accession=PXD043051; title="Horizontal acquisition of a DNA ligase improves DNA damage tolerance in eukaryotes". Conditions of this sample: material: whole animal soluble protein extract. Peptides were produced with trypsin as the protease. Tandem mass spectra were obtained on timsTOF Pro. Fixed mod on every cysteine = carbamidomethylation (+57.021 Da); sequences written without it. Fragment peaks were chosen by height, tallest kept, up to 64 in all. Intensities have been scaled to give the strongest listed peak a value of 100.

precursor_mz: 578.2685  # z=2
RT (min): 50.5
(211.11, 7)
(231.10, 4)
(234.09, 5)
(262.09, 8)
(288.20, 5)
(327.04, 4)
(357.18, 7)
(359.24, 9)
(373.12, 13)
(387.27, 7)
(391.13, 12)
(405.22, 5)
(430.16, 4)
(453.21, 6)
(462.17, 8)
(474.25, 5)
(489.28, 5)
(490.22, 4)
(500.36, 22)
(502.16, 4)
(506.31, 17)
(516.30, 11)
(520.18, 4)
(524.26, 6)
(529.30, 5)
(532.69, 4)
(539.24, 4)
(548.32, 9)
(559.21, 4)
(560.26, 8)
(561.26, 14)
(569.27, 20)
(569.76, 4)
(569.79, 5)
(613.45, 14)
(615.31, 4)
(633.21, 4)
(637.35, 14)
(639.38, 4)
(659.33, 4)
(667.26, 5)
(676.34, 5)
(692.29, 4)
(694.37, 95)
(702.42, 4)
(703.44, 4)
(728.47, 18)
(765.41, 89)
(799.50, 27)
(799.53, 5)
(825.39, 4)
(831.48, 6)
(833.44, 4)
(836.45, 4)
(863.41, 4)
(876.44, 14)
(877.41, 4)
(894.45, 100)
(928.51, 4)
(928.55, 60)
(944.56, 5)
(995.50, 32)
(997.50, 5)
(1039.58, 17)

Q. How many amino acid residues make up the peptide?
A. A total of 9 residues.

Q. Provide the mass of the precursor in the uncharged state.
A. By the relation M = (m/z − 1.00728) × 2, M is 1154.522 Da.

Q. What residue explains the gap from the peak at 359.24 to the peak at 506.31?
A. A gap of 147.07 fits phenylalanine (F), residue mass 147.07.

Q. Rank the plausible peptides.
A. M[+15.9949]NEQMFALR 0.99

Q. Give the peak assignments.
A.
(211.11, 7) [?]
(231.10, 4) [?]
(234.09, 5) [a2]
(262.09, 8) [b2]
(288.20, 5) [y2]
(327.04, 4) [?]
(357.18, 7) [?]
(359.24, 9) [y3]
(373.12, 13) [b3-H2O]
(387.27, 7) [?]
(391.13, 12) [b3]
(405.22, 5) [?]
(430.16, 4) [?]
(453.21, 6) [?]
(462.17, 8) [?]
(474.25, 5) [?]
(489.28, 5) [y4-NH3]
(490.22, 4) [?]
(500.36, 22) [?]
(502.16, 4) [b4-NH3]
(506.31, 17) [y4]
(516.30, 11) [?]
(520.18, 4) [?]
(524.26, 6) [?]
(529.30, 5) [?]
(532.69, 4) [?]
(539.24, 4) [?]
(548.32, 9) [?]
(559.21, 4) [?]
(560.26, 8) [?]
(561.26, 14) [?]
(569.27, 20) [parent-H2O++]
(569.76, 4) [parent-NH3++]
(569.79, 5) [?]
(613.45, 14) [?]
(615.31, 4) [?]
(633.21, 4) [b5-NH3]
(637.35, 14) [y5]
(639.38, 4) [?]
(659.33, 4) [?]
(667.26, 5) [?]
(676.34, 5) [?]
(692.29, 4) [?]
(694.37, 95) [?]
(702.42, 4) [?]
(703.44, 4) [?]
(728.47, 18) [?]
(765.41, 89) [y6]
(799.50, 27) [?]
(799.53, 5) [?]
(825.39, 4) [?]
(831.48, 6) [?]
(833.44, 4) [?]
(836.45, 4) [?]
(863.41, 4) [?]
(876.44, 14) [y7-H2O]
(877.41, 4) [y7-NH3]
(894.45, 100) [y7]
(928.51, 4) [?]
(928.55, 60) [?]
(944.56, 5) [?]
(995.50, 32) [?]
(997.50, 5) [?]
(1039.58, 17) [?]

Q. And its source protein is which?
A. Phosphoglycerate mutase (EDS130_LOCUS10820, A0A814AYW4, Adineta ricciae), residues 257 to 265 (not unique: other genes encoding it, 2).

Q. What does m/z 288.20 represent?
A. m/z: 288.20 | Ion: y2 | Description: the last 2 residues (LR), charge 1+

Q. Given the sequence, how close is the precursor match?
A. Computed m/z 578.2679, giving +1.0 ppm error.

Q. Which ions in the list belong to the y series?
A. y2, y3, y4, y5, y6 and y7.